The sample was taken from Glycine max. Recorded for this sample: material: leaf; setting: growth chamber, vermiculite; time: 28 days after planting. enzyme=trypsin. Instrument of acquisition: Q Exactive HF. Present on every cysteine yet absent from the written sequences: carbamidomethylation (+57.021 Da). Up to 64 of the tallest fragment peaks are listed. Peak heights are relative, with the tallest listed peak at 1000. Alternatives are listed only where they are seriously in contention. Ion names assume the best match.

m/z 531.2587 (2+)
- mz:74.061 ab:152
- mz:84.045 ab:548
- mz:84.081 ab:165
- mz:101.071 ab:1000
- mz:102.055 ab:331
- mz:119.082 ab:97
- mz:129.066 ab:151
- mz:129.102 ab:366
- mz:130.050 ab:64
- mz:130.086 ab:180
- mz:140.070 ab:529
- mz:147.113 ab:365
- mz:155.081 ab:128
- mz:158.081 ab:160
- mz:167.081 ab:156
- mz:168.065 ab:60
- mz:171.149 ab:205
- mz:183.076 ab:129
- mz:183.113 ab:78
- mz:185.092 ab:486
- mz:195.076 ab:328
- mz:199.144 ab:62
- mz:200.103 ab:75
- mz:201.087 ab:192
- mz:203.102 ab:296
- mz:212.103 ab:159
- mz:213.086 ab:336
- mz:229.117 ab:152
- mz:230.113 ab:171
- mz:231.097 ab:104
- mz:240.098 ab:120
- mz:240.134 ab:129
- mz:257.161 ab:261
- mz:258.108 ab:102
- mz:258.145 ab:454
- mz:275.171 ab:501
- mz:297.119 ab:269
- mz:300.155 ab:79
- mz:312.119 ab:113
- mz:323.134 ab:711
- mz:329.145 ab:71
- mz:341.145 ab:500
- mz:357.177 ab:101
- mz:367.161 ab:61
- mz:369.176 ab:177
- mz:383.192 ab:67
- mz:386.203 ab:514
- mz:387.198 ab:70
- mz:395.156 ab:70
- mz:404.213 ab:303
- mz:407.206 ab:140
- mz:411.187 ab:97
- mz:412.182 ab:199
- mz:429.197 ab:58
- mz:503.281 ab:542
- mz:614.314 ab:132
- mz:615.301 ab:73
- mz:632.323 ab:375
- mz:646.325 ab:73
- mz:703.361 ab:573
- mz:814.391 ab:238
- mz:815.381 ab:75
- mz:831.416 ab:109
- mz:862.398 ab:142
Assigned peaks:
ion	m/z
y1	147.113
y2	275.171
y3	404.213
y4	503.281
y5	632.323
y6	703.361
y7	831.416
b2	231.097
y1-H2O	129.102
y1-NH3	130.086
y2-H2O	257.161
y2-NH3	258.145
y3-H2O	386.203
y5-H2O	614.314
y5-NH3	615.301
y7-NH3	814.391
y7-H2O^2	407.206
b2-H2O	213.086
b3-H2O	341.145
b4-H2O	412.182
a1	102.055
a2	203.102
int. AE-H2O	183.076
int. QA	200.103
int. AE	201.087
int. TQ-H2O	212.103
int. EV	229.117
int. TQ	230.113
int. EQ-H2O	240.098
int. EQ	258.108
int. AEV	300.155
int. QAE	329.145
int. VEQ	357.177
int. AEVE	429.197
imm T	74.061
imm E-H2O	84.045
imm K-NH3	84.081
imm Q	101.071
Match: ETQAEVEQK, probability 0.99
PTMs: none | Share of listed intensity explained: 69% | Backbone bonds with an ion: 7 of 8 | Measured neutral mass: 1060.503 Da | Order not shown by the fragments: E1-T2